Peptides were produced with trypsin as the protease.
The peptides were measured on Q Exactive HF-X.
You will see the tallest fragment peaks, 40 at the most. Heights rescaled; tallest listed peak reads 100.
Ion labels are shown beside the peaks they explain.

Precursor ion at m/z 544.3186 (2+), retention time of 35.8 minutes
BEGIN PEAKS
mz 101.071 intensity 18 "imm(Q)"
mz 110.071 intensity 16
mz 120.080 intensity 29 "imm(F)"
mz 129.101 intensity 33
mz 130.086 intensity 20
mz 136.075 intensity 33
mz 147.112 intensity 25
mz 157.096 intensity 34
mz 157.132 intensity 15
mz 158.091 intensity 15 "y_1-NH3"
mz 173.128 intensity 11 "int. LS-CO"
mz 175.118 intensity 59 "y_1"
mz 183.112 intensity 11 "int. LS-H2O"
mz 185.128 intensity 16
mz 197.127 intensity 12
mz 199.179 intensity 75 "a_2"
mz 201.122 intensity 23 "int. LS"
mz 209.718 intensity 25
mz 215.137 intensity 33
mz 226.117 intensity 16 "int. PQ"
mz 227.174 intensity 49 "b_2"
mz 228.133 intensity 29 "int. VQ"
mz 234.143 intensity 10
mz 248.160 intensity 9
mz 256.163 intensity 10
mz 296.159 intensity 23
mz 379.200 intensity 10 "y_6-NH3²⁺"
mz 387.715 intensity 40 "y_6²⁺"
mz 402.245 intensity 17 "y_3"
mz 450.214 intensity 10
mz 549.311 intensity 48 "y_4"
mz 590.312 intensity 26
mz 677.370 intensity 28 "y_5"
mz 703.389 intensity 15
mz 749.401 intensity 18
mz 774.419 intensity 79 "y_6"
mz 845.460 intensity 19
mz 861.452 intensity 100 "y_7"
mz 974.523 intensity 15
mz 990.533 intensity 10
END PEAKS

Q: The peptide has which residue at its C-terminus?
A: Arginine, R.

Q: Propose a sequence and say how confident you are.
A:
* ILSPQFVQR	0.99

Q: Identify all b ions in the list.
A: b2.

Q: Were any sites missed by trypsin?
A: Zero missed sites.

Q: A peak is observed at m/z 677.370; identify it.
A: Peak m/z 677.370 -> y_5: the last 5 residues (QFVQR), charge 1+.